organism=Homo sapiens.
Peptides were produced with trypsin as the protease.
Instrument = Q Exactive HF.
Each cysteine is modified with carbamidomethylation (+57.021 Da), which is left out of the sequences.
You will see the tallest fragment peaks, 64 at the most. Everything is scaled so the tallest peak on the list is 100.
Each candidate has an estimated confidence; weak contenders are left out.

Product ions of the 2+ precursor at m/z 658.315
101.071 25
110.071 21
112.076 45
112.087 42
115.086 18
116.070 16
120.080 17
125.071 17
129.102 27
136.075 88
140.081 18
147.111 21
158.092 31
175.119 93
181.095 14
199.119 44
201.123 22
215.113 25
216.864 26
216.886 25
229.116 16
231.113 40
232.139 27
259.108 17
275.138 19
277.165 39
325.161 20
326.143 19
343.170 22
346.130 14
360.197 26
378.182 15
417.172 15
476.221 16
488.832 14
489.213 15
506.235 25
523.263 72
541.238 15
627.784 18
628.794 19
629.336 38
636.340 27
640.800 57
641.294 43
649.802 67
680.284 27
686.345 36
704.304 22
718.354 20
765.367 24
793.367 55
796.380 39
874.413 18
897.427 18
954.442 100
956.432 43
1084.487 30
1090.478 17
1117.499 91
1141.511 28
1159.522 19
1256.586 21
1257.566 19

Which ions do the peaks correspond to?
y1: 175.119
y2: 232.139
y3: 360.197
y4: 523.263
y5: 636.340
y6: 796.380
y7: 897.427
y8: 954.442
y9: 1117.499
b1: 199.119
b5: 680.284
b6: 793.367
b7: 956.432
b8: 1084.487
b9: 1141.511
y1-NH3: 158.092
y2-NH3: 215.113
y3-NH3: 343.170
y4-NH3: 506.235
a6: 765.367
precursor-NH3(2+): 649.802
imm(Q): 101.071
imm(R-NH3): 112.087
imm(Y): 136.075

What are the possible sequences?
[+42.0106]-RYGTCIYQGR
Certainty: probable, 90%

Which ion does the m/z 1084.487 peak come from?
m/z 1084.487 represents b8, namely the first 8 residues (RYGTCIYQ), charge 1+.